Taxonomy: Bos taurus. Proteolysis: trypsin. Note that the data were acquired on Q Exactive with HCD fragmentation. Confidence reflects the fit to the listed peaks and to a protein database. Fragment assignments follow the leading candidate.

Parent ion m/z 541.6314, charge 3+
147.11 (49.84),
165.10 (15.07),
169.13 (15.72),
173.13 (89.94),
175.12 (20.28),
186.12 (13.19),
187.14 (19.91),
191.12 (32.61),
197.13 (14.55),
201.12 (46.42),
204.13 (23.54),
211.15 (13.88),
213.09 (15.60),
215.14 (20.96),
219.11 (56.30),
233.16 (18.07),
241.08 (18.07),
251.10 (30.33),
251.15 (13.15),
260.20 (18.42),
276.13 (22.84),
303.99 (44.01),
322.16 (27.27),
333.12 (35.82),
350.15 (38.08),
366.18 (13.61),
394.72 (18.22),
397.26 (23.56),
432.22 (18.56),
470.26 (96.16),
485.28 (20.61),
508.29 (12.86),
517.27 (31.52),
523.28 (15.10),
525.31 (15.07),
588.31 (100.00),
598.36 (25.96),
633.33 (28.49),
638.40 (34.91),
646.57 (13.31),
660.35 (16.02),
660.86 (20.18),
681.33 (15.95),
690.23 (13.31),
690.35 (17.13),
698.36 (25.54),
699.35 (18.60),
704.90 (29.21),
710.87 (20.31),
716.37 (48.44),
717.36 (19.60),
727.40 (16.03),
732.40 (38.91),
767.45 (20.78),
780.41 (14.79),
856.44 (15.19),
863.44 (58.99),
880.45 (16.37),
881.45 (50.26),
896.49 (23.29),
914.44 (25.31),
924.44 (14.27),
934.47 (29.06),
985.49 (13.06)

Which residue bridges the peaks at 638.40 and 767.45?
The distance between the peaks is 129.05, which fits the residue mass of glutamate (E), 129.04.

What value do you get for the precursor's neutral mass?
Mass (neutral) 1621.872 Da, computed as (m/z − 1.00728) × 3.

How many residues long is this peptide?
The peptide has 13 residues.

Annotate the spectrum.
147.11: y1 +K, 260.20: y2 +L, 397.26: y3 +H, 525.31: y4 +Q, 638.40: y5 +L, 767.45: y6 +E, 896.49: y7 +E, 698.36: y11^2+, 485.28: b4, 598.36: b5 +L, 727.40: b6 +E, 856.44: b7 +E, 985.49: b8 +E, 508.29: y4-17, 211.15: b2-17

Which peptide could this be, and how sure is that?
KVQELEEELQHLK
Match probability: 0.99
Lower-ranked matches: -

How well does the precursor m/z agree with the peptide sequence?
Taking 541.6298 as the calculated m/z, the error equals +3.0 ppm.

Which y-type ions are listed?
y1, y2, y3, y4, y5, y6, y7 and y11.